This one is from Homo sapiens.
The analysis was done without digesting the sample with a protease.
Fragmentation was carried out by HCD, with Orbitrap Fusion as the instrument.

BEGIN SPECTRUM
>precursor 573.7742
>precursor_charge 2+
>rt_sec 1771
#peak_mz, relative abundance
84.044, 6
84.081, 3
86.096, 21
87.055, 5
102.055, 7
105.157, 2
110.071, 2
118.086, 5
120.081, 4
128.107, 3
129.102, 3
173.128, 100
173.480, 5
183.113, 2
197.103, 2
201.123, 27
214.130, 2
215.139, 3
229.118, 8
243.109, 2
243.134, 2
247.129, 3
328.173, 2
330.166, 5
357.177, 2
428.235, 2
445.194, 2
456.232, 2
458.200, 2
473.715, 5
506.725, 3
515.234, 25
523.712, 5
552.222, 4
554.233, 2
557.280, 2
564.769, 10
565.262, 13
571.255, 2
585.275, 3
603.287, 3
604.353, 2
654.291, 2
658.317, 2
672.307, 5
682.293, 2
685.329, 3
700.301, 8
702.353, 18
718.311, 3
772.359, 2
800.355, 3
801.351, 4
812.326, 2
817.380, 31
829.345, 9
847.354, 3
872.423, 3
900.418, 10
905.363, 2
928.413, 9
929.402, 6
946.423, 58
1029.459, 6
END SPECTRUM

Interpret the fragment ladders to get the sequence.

Precursor m/z 573.7742, charge 2+, neutral mass 1145.534 Da.

Start at 19.018 (water plus a proton) and follow the y series from the C-terminus:
y1 118.086: +99.068 = V
y2 247.129: +129.043 = E
y? 702.353: +455.224 = a gap, not read here
y? 817.380: +115.027 = D
y? 946.423: +129.043 = E
MH+ - last y ion: 200.12 = a gap, perhaps L/I + S, or T + V

b ladder as read from the N-terminus, with a proton (1.007) as the base:
b2 201.123: +200.116 = a gap, perhaps L/I + S, or T + V
b3 330.166: +129.043 = E
b4 445.194: +115.028 = D
b6 658.317: +213.123 = a gap, perhaps G + R, or N + V
b7 772.359: +114.042 = N
b8 900.418: +128.059 = Q
b9 1029.459: +129.041 = E
What remains between the final b ion and the whole peptide (MH+, less water)? 99.07 = V

That gives [200.116 Da]ED[213.123 Da]NQEV; these steps do not settle the rest.

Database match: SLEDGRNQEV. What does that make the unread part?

200.116: SL, 200.116 by calculation
213.123: GR, 213.123 by calculation
Peptide mass: 1145.531 Da (calculated).

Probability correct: 0.99
Identified fragments: 118.086 y(1); 247.129 y(2); 702.353 y(6); 817.380 y(7); 946.423 y(8); 473.715 y(8)^2+; 201.123 b(2); 330.166 b(3); 445.194 b(4); 658.317 b(6); 772.359 b(7); 900.418 b(8); 1029.459 b(9); 515.234 b(9)^2+; 229.118 y(2)-H2O; 357.177 y(3)-H2O; 685.329 y(6)-NH3; 800.355 y(7)-NH3; 928.413 y(8)-H2O; 929.402 y(8)-NH3; 183.113 b(2)-H2O; 506.725 b(9)-NH3^2+; 173.128 a(2); 872.423 a(8); 564.769 prec-H2O^2+; 565.262 prec-NH3^2+; 214.130 int GR; 215.139 int LE-CO; 243.109 int NQ; 243.134 int LE; 328.173 int GRN; 456.232 int GRNQ; 458.200 int EDGR; 84.044 Imm-E-H2O; 86.096 Imm-L/I; 87.055 Imm-N; 102.055 Imm-E